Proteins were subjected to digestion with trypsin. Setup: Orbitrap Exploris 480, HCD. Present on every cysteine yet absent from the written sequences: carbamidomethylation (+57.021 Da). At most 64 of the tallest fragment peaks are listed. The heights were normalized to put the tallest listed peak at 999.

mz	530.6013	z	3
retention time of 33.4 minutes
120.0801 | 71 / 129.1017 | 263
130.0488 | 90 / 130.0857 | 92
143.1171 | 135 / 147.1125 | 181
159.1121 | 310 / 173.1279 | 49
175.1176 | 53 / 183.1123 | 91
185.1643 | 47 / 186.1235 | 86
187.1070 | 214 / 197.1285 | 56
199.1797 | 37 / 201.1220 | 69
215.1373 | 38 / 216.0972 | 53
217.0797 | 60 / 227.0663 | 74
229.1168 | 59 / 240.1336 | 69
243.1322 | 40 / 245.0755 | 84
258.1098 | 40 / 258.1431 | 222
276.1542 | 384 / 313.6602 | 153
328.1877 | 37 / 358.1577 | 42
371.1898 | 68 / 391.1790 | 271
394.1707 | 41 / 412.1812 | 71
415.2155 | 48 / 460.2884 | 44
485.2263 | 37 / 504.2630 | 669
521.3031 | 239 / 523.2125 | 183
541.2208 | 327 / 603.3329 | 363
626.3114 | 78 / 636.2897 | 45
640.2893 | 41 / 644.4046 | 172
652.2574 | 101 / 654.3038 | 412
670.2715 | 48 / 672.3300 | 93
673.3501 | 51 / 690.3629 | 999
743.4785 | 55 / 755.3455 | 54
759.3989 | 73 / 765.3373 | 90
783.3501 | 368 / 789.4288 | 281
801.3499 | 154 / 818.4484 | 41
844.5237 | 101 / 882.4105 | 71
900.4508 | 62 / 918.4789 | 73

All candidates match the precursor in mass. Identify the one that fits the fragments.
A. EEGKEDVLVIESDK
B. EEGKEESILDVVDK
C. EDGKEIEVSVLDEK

Result: C, EDGKEIEVSVLDEK.

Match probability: 99%
Ion assignments: y1-H2O+ (129.1017); y1-NH3+ (130.0857); y1+ (147.1125); internal-VS-CO (159.1121); internal-GK (186.1235); internal-VS (187.1070); internal-EV-CO (201.1220); internal-EI-CO (215.1373); a2+ (217.0797); b2-H2O+ (227.0663); internal-EV (229.1168); internal-EI (243.1322); b2+ (245.0755); y2-H2O+ (258.1431); y2+ (276.1542); internal-VLD (328.1877); internal-LDE (358.1577); y3+ (391.1790); b4-H2O+ (412.1812); internal-EVSV (415.2155); b9-H2O++ (485.2263); y4+ (504.2630); b5-H2O+ (541.2208); y5+ (603.3329); b6-H2O+ (654.3038); y6-NH3+ (673.3501); y6+ (690.3629); b7-H2O+ (783.3501); y7+ (789.4288); b7+ (801.3499); b8-H2O+ (882.4105); y8-H2O+ (900.4508); y8+ (918.4789)